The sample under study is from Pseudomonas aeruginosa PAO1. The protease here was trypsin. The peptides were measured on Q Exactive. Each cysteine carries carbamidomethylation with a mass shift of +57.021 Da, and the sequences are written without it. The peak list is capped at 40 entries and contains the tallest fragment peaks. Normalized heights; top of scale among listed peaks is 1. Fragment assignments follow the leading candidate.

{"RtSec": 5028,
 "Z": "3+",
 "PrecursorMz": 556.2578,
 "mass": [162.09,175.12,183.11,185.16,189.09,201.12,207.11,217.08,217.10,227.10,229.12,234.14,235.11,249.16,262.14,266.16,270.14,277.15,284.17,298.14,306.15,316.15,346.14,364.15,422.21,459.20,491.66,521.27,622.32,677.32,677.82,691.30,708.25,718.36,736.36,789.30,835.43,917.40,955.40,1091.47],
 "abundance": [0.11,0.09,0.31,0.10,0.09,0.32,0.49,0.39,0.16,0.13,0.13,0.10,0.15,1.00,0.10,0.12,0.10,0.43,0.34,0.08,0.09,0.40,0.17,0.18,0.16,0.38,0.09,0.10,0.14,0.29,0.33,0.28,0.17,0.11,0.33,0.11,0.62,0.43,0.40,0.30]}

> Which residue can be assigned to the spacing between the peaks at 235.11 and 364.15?
The residue matching the gap of 129.04 is glutamate (E), residue mass 129.04.

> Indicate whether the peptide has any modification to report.
No modification to report.

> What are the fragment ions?
- y2 +HK, 284.17
- y3(2+) +E, 207.11
- y5 +YD, 691.30
- y7 +PE, 917.40
- y7(2+), 459.20
- y9 +SS, 1091.47
- b2 +FS, 235.11
- b3 +E, 364.15
- y2-H2O, 266.16
- b2-H2O, 217.10
- b3-H2O, 346.14
- internal-SEV-H2O, 298.14
- internal-SEV, 316.15

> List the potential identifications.
- FSEVLSSPEYDEHK: secure, 99%

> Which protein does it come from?
DNA translocase FtsK (ftsK, Q9I0M3), residues 423 to 436.